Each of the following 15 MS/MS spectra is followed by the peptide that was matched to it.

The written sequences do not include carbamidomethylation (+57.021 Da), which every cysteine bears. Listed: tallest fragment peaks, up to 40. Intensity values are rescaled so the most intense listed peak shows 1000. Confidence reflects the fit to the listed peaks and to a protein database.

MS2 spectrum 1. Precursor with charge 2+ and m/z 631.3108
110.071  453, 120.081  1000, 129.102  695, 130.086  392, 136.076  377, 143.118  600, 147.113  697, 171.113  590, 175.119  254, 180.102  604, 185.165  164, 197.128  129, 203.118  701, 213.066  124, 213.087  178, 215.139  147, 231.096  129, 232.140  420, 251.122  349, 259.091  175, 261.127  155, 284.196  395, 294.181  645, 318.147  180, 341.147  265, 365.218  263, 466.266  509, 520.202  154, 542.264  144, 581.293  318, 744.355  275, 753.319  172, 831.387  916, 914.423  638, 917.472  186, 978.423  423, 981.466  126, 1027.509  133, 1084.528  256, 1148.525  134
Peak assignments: 120.081 Imm-F, 129.102 y1-18, 130.086 y1-17, 136.076 Imm-Y, 143.118 a2, 147.113 y1, 171.113 b2, 261.127 internal LM[+15.9949], 284.196 b3, 294.181 y2, 318.147 internal GLM[+15.9949], 365.218 y3, 466.266 y4, 581.293 y5, 744.355 y6, 831.387 y7, 914.423 y8-64, 978.423 y8, 1027.509 y9-64, 1084.528 y10-64, 1148.525 y10
Best candidate: LGLM[+15.9949]SYDTAFK
Conf.: secure, 99%
Mods: oxidation on M4; Residues whose order the peaks leave open: none

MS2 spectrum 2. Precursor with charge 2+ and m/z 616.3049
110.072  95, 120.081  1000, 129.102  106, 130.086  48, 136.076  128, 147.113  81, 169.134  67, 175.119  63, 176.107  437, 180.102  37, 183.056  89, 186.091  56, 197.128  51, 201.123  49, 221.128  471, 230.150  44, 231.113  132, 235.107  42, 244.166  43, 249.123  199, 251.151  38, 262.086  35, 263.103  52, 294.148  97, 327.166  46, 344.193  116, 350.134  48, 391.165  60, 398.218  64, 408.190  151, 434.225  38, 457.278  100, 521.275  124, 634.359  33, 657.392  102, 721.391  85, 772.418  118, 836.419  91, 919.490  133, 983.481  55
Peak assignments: 120.081 Imm-F, 129.102 y1-18, 130.086 y1-17, 147.113 y1, 201.123 internal SI, 221.128 a2, 230.150 y2-64, 231.113 b2-18, 235.107 internal FD-28, 249.123 b2, 262.086 internal NM[+15.9949], 263.103 internal FD, 294.148 y2, 344.193 y3-64, 350.134 internal FDS, 391.165 y3-17, 408.190 y3, 457.278 y4-64, 521.275 y4, 634.359 y5, 657.392 y6-64, 721.391 y6, 772.418 y7-64, 836.419 y7, 919.490 y8-64, 983.481 y8
Best candidate: FTFDSILNM[+15.9949]K
Conf.: secure, 99%
Mods: oxidation on M9; Residues whose order the peaks leave open: F1-T2

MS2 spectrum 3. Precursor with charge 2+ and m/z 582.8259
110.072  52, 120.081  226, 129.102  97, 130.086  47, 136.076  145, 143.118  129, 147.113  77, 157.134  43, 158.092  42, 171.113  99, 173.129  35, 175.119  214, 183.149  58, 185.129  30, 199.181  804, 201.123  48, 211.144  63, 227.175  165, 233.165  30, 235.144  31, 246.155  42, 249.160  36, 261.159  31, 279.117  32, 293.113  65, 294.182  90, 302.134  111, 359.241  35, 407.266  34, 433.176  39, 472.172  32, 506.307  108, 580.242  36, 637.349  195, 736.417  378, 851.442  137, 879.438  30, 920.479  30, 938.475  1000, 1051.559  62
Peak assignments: 120.081 Imm-F, 157.134 internal LA-28, 158.092 y1-17, 173.129 internal IS-28, 175.119 y1, 185.129 internal LA, 199.181 a2, 201.123 internal IS, 227.175 b2, 233.165 internal FL-28, 246.155 y2, 261.159 internal FL, 279.117 internal MF, 302.134 internal SDV, 359.241 y3, 433.176 internal SDVM, 506.307 y4, 637.349 y5, 736.417 y6, 851.442 y7, 938.475 y8, 1051.559 y9
Best candidate: LISDVMFLAR
Conf.: secure, 99%
Mods: none; Residues whose order the peaks leave open: none

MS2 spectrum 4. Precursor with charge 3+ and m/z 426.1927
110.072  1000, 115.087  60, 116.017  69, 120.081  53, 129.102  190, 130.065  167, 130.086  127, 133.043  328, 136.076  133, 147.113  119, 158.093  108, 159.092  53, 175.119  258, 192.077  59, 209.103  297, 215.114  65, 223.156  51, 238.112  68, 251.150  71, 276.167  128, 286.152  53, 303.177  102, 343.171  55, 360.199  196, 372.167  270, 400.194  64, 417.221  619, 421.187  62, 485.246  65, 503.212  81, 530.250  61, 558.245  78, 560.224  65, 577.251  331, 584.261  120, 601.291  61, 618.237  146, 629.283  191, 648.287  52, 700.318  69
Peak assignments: 110.072 Imm-H, 133.043 Imm-C(cam), 136.076 Imm-Y, 158.093 y1-17, 159.092 Imm-W, 175.119 y1, 209.103 b2, 286.152 y3-17, 303.177 y3, 343.171 y4-17, 360.199 y4, 372.167 b3, 400.194 y5-17, 417.221 y5, 421.187 internal YWA, 530.250 a4, 558.245 b4, 560.224 y6-17, 577.251 y6, 601.291 a5, 629.283 b5, 648.287 y7, 700.318 b6
Best candidate: AHYWAACGGGAR
Conf.: secure, 99%
Mods: only the fixed ones; Protein: SFRICE_013469 (SFRICE_013469, A0A2H1VQT6); Residues: 112-123; Residues whose order the peaks leave open: A1-H2, G10-A11

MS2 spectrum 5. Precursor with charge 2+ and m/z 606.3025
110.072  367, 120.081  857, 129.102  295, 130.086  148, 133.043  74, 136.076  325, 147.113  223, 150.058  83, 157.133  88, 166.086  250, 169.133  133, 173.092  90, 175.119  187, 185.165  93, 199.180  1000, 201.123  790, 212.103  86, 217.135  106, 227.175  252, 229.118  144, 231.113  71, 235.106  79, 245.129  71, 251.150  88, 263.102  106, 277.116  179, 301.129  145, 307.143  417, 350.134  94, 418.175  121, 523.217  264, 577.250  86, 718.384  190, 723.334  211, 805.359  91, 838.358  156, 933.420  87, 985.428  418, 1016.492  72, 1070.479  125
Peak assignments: 120.081 Imm-F, 129.102 y1-18, 130.086 y1-17, 133.043 Imm-C(cam), 147.113 y1, 199.180 a2, 201.123 internal SL, 227.175 b2, 235.106 internal FD-28, 263.102 internal FD, 307.143 y2, 350.134 internal FDS, 418.175 y3-18, 523.217 y4, 723.334 y6, 838.358 y7, 985.428 y8
Best candidate: IIFDSLSECK
Conf.: secure, 99%
Mods: only the fixed ones; Protein: Uncharacterized protein LOC118277944 (LOC118277944, A0A9R0ER93); Residues: 477-486; Residues whose order the peaks leave open: S5-L6, S7-E8

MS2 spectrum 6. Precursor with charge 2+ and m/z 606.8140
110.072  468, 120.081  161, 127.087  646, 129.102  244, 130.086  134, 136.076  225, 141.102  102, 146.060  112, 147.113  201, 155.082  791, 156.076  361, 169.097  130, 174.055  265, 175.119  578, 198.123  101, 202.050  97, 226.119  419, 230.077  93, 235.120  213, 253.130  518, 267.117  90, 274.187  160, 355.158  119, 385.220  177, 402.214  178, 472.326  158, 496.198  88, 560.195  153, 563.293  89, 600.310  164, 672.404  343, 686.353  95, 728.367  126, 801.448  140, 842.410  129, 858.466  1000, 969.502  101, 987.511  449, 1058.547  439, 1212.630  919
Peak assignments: 127.087 a2, 141.102 internal PA-28, 155.082 b2, 169.097 internal PA, 175.119 y1, 198.123 a3, 226.119 b3, 274.187 y2, 355.158 b4, 472.326 y4, 672.404 y6, 801.448 y7, 858.466 y8, 969.502 y9-18, 987.511 y9, 1058.547 y10, 1212.630 parent
Best candidate: GPAEGEAEVVVR
Conf.: secure, 99%
Mods: none; Residues whose order the peaks leave open: G1-P2, A7-E8

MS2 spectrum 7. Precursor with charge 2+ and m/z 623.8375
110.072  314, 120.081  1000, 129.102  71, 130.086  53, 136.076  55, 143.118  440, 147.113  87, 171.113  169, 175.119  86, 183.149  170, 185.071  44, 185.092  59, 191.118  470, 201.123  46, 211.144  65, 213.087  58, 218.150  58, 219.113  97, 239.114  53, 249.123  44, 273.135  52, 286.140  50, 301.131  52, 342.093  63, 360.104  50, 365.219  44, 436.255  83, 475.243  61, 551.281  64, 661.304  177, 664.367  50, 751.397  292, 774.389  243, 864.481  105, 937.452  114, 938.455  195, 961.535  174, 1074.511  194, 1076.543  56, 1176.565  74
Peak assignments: 120.081 Imm-F, 129.102 y1-18, 130.086 y1-17, 143.118 a2, 147.113 y1, 171.113 b2, 183.149 internal PL-28, 185.092 internal DP-28, 191.118 internal AF-28, 201.123 y2-17, 211.144 internal PL, 213.087 internal DP, 218.150 y2, 219.113 internal AF, 286.140 b3, 365.219 y3, 436.255 y4, 551.281 y5, 664.367 y6, 751.397 y7, 864.481 y8, 961.535 y9
Best candidate: GIDPLSLDAFAK
Conf.: secure, 99%
Mods: none; Residues whose order the peaks leave open: G1-I2

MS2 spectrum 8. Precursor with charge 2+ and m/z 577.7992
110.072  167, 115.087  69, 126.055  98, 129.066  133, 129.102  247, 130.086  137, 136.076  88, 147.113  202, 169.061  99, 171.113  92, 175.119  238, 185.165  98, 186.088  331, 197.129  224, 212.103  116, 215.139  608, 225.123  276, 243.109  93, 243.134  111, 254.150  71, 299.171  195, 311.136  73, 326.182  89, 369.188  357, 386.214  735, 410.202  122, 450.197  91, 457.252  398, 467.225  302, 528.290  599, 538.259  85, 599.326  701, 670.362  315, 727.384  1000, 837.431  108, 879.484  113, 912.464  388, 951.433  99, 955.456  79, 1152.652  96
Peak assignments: 129.066 internal GA, 171.113 internal LG, 175.119 y1, 186.088 internal GQ, 212.103 internal PGG, 215.139 a2, 225.123 b2-18, 243.109 internal GQG, 243.134 b2, 299.171 internal LGQ, 369.188 y4-17, 386.214 y4, 410.202 b4-18, 457.252 y5, 467.225 b5-18, 528.290 y6, 538.259 b6-18, 599.326 y7, 670.362 y8, 727.384 y9, 912.464 y11
Best candidate: ELGQGAAAAPGGR
Conf.: secure, 99%
Mods: none; Protein: SFRICE_005285 (SFRICE_005285, A0A2H1VFL8); Residues: 138-150; Residues whose order the peaks leave open: E1-L2, G3-Q4, P10-G12

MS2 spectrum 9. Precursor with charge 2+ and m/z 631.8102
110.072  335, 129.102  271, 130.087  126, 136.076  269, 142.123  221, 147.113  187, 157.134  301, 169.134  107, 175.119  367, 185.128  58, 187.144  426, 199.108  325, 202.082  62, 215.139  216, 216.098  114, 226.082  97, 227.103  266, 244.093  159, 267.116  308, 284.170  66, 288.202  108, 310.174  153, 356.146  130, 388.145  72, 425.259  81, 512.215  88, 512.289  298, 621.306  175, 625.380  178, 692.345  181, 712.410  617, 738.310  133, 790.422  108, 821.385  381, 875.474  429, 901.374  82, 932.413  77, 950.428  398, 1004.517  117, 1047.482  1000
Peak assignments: 110.072 Imm-H, 136.076 Imm-Y, 175.119 y1, 288.202 y2, 388.145 b4, 425.259 y3, 512.289 y4, 625.380 y5, 712.410 y6, 875.474 y7, 1004.517 y8
Best candidate: GSNEYSISHIR
Conf.: secure, 99%
Mods: none; Residues whose order the peaks leave open: G1-N3

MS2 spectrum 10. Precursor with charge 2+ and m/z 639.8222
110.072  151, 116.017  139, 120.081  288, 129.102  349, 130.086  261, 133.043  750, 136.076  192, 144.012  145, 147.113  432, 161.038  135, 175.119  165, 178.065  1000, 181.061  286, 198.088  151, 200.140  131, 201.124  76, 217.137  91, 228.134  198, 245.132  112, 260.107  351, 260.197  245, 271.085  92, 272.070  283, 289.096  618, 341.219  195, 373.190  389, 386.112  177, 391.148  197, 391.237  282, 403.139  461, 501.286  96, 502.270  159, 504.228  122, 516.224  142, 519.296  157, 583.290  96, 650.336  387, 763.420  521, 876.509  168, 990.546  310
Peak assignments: 129.102 y1-18, 130.086 y1-17, 133.043 a1, 147.113 y1, 200.140 internal NI-28, 217.137 internal LM-28, 228.134 internal NI, 245.132 internal LM, 260.107 internal MQ, 260.197 y2, 271.085 b2-18, 272.070 b2-17, 289.096 b2, 341.219 internal NIL, 373.190 internal LMQ, 386.112 b3-17, 391.148 internal MQM, 391.237 y3, 403.139 b3, 501.286 y4-18, 502.270 y4-17, 504.228 internal LMQM, 516.224 b4, 519.296 y4, 650.336 y5, 763.420 y6, 876.509 y7, 990.546 y8
Best candidate: CQNILMQMLK
Conf.: secure, 99%
Mods: only the fixed ones; Residues whose order the peaks leave open: C1-Q2

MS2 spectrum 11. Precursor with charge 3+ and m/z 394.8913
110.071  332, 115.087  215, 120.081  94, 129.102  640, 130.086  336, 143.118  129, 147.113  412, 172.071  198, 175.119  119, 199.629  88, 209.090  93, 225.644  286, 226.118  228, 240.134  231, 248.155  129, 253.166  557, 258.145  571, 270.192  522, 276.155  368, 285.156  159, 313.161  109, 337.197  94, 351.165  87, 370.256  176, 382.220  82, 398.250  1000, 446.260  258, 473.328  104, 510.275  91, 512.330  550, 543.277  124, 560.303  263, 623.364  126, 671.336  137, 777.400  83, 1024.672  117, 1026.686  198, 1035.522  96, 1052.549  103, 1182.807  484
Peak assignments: 129.102 y1-18, 130.086 y1-17, 147.113 y1, 172.071 internal NG, 199.629 b3^2, 226.118 internal QP, 248.155 b4^2, 253.166 b2-17, 258.145 y2-18, 270.192 b2, 276.155 y2, 285.156 internal NGI, 370.256 a3, 382.220 internal RQP, 398.250 b3, 446.260 y4, 510.275 internal RQPQ, 543.277 y5-17, 560.303 y5, 623.364 b5, 671.336 y6-17, 777.400 b7-17, 1052.549 y9-17
Best candidate: LRQPQNGIEK
Conf.: secure, 99%
Mods: none; Residues whose order the peaks leave open: L1-R2, G7-I8

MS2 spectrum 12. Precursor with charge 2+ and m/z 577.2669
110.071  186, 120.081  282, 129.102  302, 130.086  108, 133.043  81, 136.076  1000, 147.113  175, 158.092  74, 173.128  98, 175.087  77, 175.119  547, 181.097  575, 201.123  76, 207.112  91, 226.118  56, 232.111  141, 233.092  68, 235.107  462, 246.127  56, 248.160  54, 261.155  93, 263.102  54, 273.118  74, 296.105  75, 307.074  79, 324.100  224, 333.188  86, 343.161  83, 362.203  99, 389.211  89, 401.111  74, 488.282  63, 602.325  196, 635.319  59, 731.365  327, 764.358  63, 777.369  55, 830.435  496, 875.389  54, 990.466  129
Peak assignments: 133.043 Imm-C(cam), 136.076 Imm-Y, 158.092 y1-17, 175.119 y1, 273.118 y2-17, 296.105 a2, 324.100 b2, 343.161 internal VEN, 389.211 y3, 488.282 y4, 602.325 y5, 731.365 y6, 830.435 y7, 990.466 y8
Best candidate: YCVENVVDR
Conf.: secure, 99%
Mods: only the fixed ones; Residues whose order the peaks leave open: V7-D8

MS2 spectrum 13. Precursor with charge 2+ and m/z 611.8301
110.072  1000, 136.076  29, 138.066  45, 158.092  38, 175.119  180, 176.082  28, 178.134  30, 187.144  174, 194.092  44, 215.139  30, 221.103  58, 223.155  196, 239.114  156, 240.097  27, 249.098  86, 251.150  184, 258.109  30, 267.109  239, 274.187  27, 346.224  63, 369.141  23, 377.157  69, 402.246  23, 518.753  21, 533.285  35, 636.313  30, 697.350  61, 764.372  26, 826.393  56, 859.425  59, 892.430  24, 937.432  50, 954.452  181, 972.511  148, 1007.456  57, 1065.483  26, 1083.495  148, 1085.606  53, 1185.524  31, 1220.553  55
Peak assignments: 110.072 Imm-H, 158.092 y1-17, 175.119 y1, 223.155 a2, 240.097 internal QE-18, 251.150 b2, 258.109 internal QE, 274.187 y2, 346.224 b3-18, 859.425 y7, 972.511 y8
Best candidate: HLIQEQEAVR
Conf.: secure, 99%
Mods: none; Residues whose order the peaks leave open: H1-L2, Q4-A8

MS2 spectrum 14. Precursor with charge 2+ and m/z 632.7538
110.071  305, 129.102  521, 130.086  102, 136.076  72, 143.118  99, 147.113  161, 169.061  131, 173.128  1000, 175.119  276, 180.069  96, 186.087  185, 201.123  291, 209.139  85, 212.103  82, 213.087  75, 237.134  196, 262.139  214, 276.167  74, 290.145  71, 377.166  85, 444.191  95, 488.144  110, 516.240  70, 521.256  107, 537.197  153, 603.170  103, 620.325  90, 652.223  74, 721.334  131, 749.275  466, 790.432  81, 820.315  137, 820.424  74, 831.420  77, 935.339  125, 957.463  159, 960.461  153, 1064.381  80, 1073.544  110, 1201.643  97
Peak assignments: 129.102 y1-18, 130.086 y1-17, 147.113 y1, 173.128 a2, 201.123 b2, 213.087 internal PD, 262.139 y2, 377.166 y3, 488.144 internal PDCD, 537.197 y4, 603.170 internal PDCDD, 652.223 y5, 749.275 y6, 820.315 y7, 935.339 y8, 1064.381 y9
Best candidate: SLEDAPDCDDK
Conf.: secure, 99%
Mods: only the fixed ones; Residues whose order the peaks leave open: S1-L2

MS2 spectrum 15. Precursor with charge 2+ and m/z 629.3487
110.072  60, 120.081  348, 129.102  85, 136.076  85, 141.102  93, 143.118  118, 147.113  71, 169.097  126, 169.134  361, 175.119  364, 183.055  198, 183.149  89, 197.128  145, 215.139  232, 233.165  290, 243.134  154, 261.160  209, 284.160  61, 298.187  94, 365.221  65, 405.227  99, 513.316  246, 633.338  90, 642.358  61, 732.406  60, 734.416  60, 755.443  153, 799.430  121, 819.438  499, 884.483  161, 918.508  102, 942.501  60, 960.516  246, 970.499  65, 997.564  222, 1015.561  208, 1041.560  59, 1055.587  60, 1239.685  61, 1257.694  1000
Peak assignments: 175.119 y1, 215.139 a2, 243.134 b2, 284.160 internal PVS, 405.227 y3, 633.338 y5, 732.406 y6, 819.438 y7, 918.508 y8, 1015.561 y9, 1257.694 parent
Best candidate: LEPVSVLDMVR
Conf.: secure, 99%
Mods: none; Protein: Erlin-2 (LOC118271653, A0A2H1WGN6); Residues: 95-105; Residues whose order the peaks leave open: L1-E2, L7-D8, M9-V10

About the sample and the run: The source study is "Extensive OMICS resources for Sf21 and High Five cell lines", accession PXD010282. Species listed for the study: Spodoptera frugiperda and Trichoplusia ni. The enzyme used for digestion was trypsin. Charge deconvolution was applied to those fragments whose charge was readable.